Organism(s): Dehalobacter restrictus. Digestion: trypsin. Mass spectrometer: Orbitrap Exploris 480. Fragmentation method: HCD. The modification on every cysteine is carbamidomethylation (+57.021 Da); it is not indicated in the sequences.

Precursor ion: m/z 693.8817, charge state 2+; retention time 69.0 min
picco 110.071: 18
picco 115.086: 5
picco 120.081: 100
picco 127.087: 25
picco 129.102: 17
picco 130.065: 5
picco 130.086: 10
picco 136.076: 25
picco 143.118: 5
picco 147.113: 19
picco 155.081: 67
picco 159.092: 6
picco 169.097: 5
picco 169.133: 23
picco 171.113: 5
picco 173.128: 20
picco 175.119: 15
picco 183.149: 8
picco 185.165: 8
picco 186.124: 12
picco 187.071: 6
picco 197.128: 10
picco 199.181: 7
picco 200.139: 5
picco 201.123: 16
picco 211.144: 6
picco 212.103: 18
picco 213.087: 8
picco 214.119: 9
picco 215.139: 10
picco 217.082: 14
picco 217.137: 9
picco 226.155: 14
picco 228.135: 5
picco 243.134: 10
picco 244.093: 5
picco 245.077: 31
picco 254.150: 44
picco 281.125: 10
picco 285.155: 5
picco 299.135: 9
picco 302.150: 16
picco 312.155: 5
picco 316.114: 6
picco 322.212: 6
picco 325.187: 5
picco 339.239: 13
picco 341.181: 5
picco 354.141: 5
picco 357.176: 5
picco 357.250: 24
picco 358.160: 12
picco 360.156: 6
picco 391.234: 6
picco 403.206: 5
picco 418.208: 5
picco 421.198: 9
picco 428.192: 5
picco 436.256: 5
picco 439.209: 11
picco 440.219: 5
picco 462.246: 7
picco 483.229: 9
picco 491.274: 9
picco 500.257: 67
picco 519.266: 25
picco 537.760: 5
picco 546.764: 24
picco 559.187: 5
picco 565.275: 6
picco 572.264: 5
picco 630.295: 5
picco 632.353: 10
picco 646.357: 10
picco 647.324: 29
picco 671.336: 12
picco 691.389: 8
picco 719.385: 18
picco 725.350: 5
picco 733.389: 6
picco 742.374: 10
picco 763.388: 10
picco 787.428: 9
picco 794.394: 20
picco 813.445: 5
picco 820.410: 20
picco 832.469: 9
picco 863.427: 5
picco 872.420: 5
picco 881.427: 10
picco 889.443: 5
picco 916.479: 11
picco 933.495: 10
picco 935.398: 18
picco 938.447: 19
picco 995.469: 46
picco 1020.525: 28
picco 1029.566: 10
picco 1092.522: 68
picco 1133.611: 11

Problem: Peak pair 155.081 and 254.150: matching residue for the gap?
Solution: The spacing comes out at 99.069. That corresponds to valine (V), residue mass 99.068.

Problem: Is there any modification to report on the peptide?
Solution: No, there is none to report.

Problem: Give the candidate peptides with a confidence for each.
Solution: GPVISLGPNIHPW [0.99]

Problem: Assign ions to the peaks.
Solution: H immonium (110.07), a2 (127.09), b2 (155.08), W immonium (159.09), a3 (226.16), b3 (254.15), y2 (302.15), int(PNI) (325.19), y3-H2O (421.20), b5-H2O (436.26), y3 (439.21), int(PNIH) (462.25), y6 (763.39), y7 (820.41), y8 (933.50), y9 (1020.53), y10 (1133.61)

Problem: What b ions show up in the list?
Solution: b2 and b3.

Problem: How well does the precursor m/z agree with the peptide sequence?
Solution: The error is +2.4 ppm, given a calculated m/z of 693.8801.

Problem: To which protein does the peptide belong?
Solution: M20/M25/M40 family metallo-hydrolase (GQ588_07560, A0A857DI75), residues 254 to 266.